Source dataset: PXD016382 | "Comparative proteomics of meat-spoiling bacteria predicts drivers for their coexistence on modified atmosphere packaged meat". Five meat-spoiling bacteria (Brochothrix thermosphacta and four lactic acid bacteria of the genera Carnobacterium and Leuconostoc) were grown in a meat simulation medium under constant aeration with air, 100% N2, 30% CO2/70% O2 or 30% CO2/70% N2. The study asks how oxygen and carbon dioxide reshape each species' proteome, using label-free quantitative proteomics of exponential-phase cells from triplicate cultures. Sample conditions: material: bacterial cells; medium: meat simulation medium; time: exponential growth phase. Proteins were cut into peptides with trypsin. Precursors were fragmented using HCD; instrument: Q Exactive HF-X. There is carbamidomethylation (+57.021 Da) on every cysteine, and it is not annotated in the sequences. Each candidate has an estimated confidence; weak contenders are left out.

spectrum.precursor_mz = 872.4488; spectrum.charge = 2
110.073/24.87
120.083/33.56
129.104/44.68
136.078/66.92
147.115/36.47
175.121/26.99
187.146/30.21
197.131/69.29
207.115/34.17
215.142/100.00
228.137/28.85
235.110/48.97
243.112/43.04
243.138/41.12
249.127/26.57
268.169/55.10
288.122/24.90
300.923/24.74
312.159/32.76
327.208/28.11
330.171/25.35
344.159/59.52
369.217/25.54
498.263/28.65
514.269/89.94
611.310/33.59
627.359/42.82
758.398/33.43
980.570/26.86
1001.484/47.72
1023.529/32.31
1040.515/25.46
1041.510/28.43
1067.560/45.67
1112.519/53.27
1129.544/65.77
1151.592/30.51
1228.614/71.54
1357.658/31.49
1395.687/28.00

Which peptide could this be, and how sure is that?
* LTATEVQENMLGITHS (99%)

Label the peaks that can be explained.
imm. H at 110.073 | a2 at 187.146 | b2-H2O at 197.131 | b2 at 215.142 | int(VQ) at 228.137 | y2 at 243.112 | b3-H2O at 268.169 | int(TEV-H2O) at 312.159 | int(TEV) at 330.171 | y3 at 344.159 | b4-H2O at 369.217 | b5-H2O at 498.263 | y5 at 514.269 | y6 at 627.359 | y7 at 758.398 | y9 at 1001.484 | y10-NH3 at 1112.519 | y10 at 1129.544 | y11 at 1228.614 | y12 at 1357.658

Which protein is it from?
ABC transporter ATP-binding protein (RAK27_16185, A0AAW9JUG1, Carnobacterium maltaromaticum), residues 478 to 493.

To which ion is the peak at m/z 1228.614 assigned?
Ion y11 is the peak at m/z 1228.614: the last 11 residues (VQENMLGITHS), charge 1+.